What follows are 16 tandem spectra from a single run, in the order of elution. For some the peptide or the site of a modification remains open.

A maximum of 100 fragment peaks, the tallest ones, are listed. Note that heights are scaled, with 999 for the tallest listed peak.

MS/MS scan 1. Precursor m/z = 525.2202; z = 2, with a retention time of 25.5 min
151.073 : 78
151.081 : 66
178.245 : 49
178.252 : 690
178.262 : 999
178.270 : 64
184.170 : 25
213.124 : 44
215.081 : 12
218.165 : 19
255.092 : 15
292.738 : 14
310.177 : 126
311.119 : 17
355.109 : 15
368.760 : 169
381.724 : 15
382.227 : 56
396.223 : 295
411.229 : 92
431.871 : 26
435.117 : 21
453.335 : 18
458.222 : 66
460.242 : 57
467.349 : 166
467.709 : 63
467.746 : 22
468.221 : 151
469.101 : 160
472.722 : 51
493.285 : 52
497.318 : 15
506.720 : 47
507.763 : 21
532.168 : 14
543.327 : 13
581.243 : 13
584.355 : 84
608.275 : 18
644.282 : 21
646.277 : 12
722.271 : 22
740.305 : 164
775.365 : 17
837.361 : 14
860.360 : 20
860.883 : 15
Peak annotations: no ion series assigned
Possible peptides: unassigned
Precursor neutral mass: 1048.426 Da

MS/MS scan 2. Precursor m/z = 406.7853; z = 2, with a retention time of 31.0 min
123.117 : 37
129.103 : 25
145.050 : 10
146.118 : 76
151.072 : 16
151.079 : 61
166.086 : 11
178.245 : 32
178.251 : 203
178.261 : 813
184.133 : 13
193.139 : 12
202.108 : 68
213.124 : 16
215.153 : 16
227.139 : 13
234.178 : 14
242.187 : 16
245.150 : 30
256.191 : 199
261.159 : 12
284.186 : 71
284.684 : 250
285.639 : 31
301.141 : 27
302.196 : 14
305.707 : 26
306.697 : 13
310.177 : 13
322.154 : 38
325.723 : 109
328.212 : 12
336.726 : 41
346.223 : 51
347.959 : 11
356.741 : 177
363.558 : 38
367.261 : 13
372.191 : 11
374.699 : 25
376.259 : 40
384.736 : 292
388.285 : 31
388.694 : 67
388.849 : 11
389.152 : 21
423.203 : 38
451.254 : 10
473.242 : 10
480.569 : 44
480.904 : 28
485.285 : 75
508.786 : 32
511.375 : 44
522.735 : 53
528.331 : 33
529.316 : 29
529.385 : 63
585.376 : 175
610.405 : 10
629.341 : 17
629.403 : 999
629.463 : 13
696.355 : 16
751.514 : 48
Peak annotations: no ion series assigned
Possible peptides: unidentified
Precursor neutral mass: 811.556 Da

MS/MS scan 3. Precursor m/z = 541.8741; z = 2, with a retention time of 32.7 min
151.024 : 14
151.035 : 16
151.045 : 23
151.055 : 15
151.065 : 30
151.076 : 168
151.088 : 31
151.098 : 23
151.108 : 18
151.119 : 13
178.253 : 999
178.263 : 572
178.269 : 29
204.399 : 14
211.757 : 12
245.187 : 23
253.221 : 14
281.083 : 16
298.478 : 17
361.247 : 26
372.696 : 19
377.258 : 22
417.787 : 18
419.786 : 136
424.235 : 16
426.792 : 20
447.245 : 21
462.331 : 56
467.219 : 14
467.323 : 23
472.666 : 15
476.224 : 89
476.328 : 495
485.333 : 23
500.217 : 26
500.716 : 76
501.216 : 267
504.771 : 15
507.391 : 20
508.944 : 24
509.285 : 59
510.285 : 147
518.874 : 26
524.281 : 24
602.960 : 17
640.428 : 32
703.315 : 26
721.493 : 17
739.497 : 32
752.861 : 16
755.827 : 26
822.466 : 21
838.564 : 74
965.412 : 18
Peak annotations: y2 +LL 245.187; b5 640.428; b6 +V 739.497; b7 +V 838.564; b7^2+ 419.786; b8^2+ +L 476.328; b6-H2O^2+ 361.247; b8-H2O^2+ 467.323
Possible peptides:
#1 RLNKKVVLL, 0.55
Precursor neutral mass: 1081.734 Da

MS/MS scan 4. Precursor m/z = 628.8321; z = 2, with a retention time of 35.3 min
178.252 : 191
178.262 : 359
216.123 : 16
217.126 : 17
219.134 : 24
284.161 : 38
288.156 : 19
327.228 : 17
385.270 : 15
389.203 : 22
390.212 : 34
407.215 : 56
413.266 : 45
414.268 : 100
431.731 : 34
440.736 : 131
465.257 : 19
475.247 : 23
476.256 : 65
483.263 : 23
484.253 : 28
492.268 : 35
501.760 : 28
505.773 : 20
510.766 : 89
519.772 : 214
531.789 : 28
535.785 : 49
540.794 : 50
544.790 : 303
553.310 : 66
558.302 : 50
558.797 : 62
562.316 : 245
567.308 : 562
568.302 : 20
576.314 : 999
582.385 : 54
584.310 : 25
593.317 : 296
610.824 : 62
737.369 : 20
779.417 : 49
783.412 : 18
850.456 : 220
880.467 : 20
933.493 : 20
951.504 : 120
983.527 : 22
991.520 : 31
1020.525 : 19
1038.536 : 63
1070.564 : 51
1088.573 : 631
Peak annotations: y2 +LS 219.134; y4 +TS 407.215; y10 991.520; y11 +P 1088.573; y11^2+ 544.790; y12^2+ +P 593.317; b8 737.369; b9 +I 850.456; b10 +T 951.504; b10^2+ 476.256; b11 +S 1038.536; b11^2+ 519.772; b12^2+ +L 576.314; y3-H2O 288.156; y4-H2O 389.203; y11-H2O 1070.564; y11-H2O^2+ 535.785; y12-H2O^2+ 584.310; b10-H2O 933.493; b11-H2O 1020.525; b11-H2O^2+ 510.766; b12-H2O^2+ 567.308; int(PPGGR) 465.257
Possible peptides:
#1 APPGGRSNITSLS, 0.98
Calculated mass: 1255.6521 Da
Precursor mass error: -1.9 ppm
Precursor neutral mass: 1255.650 Da

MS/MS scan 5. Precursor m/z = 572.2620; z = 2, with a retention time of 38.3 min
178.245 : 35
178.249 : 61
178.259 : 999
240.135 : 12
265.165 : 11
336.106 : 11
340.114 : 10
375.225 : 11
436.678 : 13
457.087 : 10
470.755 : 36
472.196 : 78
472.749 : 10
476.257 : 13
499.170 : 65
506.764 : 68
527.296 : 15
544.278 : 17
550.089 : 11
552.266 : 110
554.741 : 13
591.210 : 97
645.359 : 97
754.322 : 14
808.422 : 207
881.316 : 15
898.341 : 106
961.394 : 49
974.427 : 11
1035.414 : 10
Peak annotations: no ion series assigned
Possible peptides: no peptide assigned
Precursor neutral mass: 1142.509 Da

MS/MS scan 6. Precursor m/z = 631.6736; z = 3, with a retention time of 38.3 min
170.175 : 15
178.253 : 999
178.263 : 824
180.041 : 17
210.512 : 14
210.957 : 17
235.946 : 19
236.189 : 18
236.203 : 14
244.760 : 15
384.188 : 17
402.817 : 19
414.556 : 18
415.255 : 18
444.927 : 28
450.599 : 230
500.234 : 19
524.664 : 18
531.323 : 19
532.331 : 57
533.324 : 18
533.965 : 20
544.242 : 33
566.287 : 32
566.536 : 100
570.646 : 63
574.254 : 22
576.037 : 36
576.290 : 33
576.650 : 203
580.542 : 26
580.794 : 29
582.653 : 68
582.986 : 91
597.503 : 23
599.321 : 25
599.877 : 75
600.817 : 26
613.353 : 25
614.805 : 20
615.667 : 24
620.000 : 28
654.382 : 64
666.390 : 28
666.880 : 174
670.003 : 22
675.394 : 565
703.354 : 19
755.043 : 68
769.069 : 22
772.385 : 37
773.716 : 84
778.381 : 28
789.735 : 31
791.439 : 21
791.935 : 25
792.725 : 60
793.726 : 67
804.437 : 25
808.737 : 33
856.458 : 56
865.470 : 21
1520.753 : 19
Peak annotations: no ion series assigned
Possible peptides: none found
Precursor neutral mass: 1891.999 Da

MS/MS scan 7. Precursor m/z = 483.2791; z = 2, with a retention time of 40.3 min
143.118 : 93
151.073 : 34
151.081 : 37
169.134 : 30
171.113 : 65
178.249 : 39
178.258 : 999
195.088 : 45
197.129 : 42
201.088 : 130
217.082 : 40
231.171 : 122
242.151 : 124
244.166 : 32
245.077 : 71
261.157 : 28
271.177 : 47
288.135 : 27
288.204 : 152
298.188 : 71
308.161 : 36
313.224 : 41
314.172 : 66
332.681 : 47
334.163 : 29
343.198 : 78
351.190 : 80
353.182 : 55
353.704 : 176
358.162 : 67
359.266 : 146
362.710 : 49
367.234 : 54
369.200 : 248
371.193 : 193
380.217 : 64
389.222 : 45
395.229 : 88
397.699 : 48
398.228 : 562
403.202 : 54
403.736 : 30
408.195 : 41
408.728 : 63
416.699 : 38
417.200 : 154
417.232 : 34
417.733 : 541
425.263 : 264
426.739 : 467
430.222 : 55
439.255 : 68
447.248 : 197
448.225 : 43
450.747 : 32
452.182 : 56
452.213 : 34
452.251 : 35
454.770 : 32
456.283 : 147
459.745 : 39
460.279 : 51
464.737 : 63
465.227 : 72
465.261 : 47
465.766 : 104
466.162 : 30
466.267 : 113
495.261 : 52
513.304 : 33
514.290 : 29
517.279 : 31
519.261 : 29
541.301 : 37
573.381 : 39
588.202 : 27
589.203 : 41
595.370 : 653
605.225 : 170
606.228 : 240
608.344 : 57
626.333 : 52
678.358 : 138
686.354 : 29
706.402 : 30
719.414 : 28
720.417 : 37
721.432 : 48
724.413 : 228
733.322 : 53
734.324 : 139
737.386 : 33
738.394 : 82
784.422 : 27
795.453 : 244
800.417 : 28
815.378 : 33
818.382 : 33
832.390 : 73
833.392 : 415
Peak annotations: y2 +RL 288.204; y3 +H 425.263; y5 +LG 595.370; y5^2+ 298.188; y6 +E 724.413; y6^2+ 362.710; y7 +A 795.453; y7^2+ 398.228; y8^2+ +L 454.770; b2 +GL 171.113; b3 +A 242.151; b4 +E 371.193; b6 +LG 541.301; b7 +H 678.358; b8^2+ +R 417.733; y2-NH3 271.177; y4-NH3 465.261; y6-H2O 706.402; y6-H2O^2+ 353.704; y7-H2O^2+ 389.222; b4-H2O 353.182; b5-H2O 466.267; b8-H2O^2+ 408.728; a2 143.118; a4 343.198; a6 513.304; int(LAE) 314.172; int(GHR) 351.190
Possible peptides:
#1 GLAELGHRL, 0.95
Calculated mass: 964.5454 Da
Precursor mass error: -1.8 ppm
Precursor neutral mass: 964.544 Da
Another precursor seems to contribute: DEM(ox)NVKVL (2+), giving y2 231.171; b2 245.077; y3 359.266; b5 605.225; y6 719.414; b6 733.322; b7 832.390

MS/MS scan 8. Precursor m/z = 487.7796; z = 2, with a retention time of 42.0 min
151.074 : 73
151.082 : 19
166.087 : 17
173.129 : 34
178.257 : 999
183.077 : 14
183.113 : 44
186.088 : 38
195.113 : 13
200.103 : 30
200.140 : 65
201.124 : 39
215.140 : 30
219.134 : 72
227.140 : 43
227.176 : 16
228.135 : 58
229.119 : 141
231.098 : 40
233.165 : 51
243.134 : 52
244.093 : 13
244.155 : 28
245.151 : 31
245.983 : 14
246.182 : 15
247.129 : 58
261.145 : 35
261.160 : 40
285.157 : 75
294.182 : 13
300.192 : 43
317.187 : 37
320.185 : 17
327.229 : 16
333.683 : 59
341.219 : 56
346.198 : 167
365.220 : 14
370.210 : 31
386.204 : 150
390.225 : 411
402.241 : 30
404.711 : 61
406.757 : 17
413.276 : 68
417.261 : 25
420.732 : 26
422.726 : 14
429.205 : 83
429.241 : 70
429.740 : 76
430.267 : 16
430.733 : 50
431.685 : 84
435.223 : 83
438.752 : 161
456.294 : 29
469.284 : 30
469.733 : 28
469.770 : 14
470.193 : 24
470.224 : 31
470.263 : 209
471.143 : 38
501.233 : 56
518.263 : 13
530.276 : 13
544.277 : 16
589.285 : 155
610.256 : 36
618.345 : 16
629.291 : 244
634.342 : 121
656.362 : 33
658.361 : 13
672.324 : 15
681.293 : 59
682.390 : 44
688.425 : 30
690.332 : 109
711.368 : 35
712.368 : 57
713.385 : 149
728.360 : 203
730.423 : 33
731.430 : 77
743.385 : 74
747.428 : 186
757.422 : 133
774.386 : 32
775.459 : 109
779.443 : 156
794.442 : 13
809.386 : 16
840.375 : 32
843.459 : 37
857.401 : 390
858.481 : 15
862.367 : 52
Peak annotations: y2 +SL 219.134; y6 634.342; y7 +I 747.428; b2 +NL 228.135; b3 +I 341.219; b4 +E 470.263; b8 843.459; y2-H2O 201.124; a2 200.140
Possible peptides:
#1 NLIEKSASL, 0.60
Precursor neutral mass: 973.545 Da
Another precursor seems to contribute: GQVTDQVEV (2+), giving b2 186.088; y2 247.129; b3 285.157; y3 346.198; b4 386.204; b5 501.233; y5 589.285; b6 629.291; y6 690.332; b7 728.360; b8 857.401

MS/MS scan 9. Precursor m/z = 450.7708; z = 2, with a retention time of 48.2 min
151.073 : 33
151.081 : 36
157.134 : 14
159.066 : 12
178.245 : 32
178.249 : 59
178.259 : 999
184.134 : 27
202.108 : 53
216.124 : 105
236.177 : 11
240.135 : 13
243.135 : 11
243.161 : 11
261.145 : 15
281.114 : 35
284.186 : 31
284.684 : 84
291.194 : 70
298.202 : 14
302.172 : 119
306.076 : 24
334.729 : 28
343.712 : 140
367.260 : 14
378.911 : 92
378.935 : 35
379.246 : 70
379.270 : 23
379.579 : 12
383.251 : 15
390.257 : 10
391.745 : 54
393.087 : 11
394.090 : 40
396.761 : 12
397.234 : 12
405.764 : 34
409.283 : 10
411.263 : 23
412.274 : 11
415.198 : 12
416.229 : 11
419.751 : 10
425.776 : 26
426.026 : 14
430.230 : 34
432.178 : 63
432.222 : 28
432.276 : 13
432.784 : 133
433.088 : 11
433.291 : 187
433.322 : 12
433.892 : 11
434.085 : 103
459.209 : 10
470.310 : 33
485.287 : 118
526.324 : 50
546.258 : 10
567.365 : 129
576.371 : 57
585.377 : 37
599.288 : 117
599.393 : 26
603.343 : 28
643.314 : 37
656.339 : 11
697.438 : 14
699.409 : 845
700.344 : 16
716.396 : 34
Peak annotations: no ion series assigned
Possible peptides: no confident match
Precursor neutral mass: 899.527 Da

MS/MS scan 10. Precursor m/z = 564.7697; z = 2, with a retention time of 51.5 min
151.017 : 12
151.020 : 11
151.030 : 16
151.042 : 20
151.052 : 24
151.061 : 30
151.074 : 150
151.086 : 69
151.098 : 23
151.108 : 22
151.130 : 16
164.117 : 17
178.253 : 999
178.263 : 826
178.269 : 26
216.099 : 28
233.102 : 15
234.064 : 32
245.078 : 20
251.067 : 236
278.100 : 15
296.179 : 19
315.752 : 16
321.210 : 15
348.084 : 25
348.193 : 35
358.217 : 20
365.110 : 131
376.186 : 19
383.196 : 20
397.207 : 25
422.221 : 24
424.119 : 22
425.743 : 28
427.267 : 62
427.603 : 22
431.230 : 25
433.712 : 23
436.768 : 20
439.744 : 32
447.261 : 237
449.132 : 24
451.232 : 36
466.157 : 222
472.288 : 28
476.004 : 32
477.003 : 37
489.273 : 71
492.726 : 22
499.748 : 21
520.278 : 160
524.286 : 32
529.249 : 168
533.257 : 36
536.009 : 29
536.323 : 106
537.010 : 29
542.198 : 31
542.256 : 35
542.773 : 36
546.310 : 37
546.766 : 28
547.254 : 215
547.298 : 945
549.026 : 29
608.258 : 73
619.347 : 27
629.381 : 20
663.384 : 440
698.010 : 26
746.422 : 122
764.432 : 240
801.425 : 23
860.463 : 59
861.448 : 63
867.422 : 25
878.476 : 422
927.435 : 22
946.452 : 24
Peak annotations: no ion series assigned
Possible peptides: no confident match
Precursor neutral mass: 1127.525 Da

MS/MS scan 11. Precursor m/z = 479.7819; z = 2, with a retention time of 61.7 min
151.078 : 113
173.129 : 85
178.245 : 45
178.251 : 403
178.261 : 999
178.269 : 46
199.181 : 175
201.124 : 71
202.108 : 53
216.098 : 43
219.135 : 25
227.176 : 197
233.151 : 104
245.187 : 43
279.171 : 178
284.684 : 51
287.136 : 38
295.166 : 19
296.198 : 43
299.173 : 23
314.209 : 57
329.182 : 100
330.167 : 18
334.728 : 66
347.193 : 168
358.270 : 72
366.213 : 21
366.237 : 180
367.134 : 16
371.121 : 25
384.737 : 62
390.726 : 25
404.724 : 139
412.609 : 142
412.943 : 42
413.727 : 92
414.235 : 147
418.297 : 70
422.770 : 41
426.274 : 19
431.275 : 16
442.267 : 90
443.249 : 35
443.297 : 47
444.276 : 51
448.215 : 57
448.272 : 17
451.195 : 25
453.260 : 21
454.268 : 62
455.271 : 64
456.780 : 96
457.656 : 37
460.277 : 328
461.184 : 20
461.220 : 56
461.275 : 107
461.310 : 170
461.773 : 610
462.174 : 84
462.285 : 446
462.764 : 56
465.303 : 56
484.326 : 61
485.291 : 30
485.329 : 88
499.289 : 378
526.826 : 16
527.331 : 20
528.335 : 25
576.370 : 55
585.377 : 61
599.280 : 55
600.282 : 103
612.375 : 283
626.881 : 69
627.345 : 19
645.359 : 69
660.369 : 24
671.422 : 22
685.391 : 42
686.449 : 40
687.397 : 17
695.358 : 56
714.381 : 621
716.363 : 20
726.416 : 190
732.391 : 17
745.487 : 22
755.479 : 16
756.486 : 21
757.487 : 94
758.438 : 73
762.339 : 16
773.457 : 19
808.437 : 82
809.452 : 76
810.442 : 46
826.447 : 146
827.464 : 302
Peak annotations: y2 +TL 233.151; y3 +N 347.193; y4 +L 460.277; y6 +GQ 645.359; y7 +S 732.391; b2 +LL 227.176; b3 +S 314.209; b5 +GQ 499.289; b6 +L 612.375; b7 +N 726.416; b8 +T 827.464; y3-H2O 329.182; y3-NH3 330.167; y4-H2O 442.267; y4-NH3 443.249; y6-H2O 627.345; y7-H2O 714.381; b3-H2O 296.198; b8-H2O 809.452; b8-NH3 810.442; a2 199.181; int(GQL) 299.173
Possible peptides:
#1 LLSGQLNTL, 0.95
Calculated mass: 957.5495 Da
Precursor mass error: -0.3 ppm
Precursor neutral mass: 957.549 Da

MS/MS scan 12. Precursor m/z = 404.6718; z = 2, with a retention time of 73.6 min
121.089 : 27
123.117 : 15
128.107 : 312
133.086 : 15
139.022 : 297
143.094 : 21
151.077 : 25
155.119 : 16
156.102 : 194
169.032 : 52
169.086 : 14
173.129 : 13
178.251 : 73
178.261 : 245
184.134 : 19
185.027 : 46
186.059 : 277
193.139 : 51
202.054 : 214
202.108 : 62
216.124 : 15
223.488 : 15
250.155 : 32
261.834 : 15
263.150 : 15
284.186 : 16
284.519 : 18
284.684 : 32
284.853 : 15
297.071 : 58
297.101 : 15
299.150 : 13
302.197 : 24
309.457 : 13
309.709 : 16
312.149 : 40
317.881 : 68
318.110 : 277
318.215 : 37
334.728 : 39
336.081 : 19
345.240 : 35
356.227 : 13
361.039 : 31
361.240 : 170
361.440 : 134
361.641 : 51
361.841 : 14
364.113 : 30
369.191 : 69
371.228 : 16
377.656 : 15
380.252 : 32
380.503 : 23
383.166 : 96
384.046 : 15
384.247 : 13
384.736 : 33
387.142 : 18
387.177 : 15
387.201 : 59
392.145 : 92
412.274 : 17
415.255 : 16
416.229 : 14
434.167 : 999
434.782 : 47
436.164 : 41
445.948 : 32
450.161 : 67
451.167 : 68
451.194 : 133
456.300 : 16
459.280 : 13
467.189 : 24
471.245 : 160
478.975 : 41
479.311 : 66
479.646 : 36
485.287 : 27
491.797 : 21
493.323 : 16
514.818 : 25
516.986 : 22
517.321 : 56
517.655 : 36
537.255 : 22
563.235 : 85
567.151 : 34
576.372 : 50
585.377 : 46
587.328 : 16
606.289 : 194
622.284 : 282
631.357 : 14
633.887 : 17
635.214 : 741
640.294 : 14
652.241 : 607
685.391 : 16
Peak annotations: no ion series assigned
Possible peptides: no peptide assigned
Precursor neutral mass: 807.329 Da

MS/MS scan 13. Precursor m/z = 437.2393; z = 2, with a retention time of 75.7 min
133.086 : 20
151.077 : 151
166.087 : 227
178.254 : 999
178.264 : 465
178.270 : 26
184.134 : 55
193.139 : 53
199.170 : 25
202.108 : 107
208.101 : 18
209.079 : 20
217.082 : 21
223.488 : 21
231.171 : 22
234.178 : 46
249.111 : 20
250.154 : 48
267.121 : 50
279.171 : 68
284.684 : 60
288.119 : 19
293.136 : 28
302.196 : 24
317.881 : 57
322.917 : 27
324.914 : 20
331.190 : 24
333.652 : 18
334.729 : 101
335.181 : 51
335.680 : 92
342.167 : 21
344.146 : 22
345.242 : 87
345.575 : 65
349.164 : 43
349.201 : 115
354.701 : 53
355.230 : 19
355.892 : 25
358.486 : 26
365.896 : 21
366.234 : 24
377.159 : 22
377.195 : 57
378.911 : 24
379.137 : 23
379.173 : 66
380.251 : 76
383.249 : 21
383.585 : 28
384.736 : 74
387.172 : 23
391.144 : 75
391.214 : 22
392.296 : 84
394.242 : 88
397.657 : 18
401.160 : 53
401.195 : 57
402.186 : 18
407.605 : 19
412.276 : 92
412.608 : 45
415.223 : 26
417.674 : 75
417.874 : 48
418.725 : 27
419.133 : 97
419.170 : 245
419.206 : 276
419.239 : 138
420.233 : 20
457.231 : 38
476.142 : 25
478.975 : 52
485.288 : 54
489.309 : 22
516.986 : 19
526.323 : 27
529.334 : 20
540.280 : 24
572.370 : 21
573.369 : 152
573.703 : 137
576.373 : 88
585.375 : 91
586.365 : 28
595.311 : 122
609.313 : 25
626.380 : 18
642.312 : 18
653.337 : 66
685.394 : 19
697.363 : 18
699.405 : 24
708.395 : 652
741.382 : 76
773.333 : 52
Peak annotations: y1 +F 166.087; y2 +L 279.171; y4 +PL 489.309; y5 +P 586.365; b2 +SE 217.082; b3 +A 288.119; b6 +PPL 595.311; b7 +L 708.395
Possible peptides:
#1 SEAPPLLF, 0.65
Precursor neutral mass: 872.464 Da

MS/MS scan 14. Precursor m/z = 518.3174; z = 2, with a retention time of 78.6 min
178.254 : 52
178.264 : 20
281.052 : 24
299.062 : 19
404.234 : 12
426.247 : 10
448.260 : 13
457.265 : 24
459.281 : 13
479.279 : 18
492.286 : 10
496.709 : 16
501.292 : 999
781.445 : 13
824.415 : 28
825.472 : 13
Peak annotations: no ion series assigned
Possible peptides: none found
Precursor neutral mass: 1034.620 Da

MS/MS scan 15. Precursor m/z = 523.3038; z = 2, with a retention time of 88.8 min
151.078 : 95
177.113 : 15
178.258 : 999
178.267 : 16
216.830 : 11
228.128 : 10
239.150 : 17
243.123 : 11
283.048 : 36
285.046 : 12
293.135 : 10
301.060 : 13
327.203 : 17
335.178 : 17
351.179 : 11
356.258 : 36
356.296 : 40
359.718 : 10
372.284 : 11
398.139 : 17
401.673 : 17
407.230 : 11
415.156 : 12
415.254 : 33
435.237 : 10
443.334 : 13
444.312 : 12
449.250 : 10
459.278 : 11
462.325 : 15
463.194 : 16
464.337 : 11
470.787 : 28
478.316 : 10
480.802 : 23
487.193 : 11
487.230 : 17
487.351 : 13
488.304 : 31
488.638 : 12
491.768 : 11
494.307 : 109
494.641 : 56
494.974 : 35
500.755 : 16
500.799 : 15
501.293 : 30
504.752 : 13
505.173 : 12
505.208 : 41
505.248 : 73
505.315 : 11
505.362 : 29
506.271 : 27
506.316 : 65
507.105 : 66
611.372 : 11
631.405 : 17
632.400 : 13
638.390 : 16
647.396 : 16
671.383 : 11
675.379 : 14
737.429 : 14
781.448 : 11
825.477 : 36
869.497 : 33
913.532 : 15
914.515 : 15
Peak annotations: no ion series assigned
Possible peptides: none found
Precursor neutral mass: 1044.593 Da

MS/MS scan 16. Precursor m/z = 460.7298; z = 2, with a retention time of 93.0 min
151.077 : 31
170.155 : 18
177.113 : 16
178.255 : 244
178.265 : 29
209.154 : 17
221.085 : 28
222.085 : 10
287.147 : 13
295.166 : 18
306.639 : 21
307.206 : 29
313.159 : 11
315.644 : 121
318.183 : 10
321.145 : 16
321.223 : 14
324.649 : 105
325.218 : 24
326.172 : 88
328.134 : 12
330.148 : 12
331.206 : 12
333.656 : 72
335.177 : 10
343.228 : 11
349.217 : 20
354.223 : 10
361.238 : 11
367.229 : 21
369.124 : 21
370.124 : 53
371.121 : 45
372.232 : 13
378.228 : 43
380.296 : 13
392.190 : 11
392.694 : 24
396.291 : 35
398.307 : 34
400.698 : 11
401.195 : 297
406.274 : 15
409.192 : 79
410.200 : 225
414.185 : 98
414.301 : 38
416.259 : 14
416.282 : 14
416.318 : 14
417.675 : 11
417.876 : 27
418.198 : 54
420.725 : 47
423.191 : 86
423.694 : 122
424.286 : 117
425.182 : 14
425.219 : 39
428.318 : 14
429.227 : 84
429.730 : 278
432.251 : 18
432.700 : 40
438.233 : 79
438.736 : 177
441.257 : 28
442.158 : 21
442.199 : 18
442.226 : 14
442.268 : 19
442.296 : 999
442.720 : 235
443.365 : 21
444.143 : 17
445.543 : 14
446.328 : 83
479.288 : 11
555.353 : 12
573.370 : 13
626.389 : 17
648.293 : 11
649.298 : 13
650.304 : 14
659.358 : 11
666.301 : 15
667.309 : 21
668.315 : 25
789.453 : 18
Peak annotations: no ion series assigned
Possible peptides: no reliable match
Precursor neutral mass: 919.445 Da

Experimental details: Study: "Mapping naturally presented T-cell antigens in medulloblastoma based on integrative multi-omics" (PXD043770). The sample was taken from Homo sapiens. Experimental condition: material: brain tumor tissue; clinical group: medulloblastoma; extract: HLA class I immunoprecipitation (W6/32). No digest: the peptides were measured without adding a protease. Note that the data were acquired on Orbitrap Fusion Lumos with CID fragmentation.